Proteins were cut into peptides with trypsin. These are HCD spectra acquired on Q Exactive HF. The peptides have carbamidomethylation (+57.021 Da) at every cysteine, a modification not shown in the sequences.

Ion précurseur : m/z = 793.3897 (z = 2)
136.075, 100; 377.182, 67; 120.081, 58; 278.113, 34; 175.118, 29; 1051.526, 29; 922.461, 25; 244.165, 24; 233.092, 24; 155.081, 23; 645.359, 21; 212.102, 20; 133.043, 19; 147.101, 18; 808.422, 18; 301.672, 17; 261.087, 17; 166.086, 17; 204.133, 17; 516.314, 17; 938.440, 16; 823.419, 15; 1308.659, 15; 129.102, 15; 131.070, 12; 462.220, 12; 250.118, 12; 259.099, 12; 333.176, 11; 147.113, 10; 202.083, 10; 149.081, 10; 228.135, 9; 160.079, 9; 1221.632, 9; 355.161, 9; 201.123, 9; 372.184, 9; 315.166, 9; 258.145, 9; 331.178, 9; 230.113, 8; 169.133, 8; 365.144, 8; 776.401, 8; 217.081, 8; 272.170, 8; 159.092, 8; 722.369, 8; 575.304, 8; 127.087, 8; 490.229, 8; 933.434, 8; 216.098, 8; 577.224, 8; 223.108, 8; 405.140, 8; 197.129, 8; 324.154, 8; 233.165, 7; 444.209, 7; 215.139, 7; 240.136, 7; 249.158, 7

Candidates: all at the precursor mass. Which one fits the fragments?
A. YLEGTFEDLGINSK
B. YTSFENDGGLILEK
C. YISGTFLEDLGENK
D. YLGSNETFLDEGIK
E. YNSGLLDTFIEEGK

E
In terms of matched b and y ions, the counts are 1 for A, 1 for B, 1 for C, 2 for D and 13 for E.

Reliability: very strong
Fragment matches: 120.081 -> F immonium | 129.102 -> y1-H2O+ | 136.075 -> Y immonium | 147.113 -> y1+ | 202.083 -> internal NS | 204.133 -> y2+ | 217.081 -> internal DT | 240.136 -> internal SGL-H2O | 250.118 -> a2+ | 258.145 -> internal SGL | 261.087 -> b2-NH3+ | 278.113 -> b2+ | 315.166 -> y3-H2O+ | 333.176 -> y3+ | 365.144 -> b3+ | 372.184 -> internal NSGL | 405.140 -> b4-NH3+ | 444.209 -> y4-H2O+ | 462.220 -> y4+ | 575.304 -> y5+ | 722.369 -> y6+ | 823.419 -> y7+ | 938.440 -> y8+ | 1051.526 -> y9+ | 1221.632 -> y11+ | 1308.659 -> y12+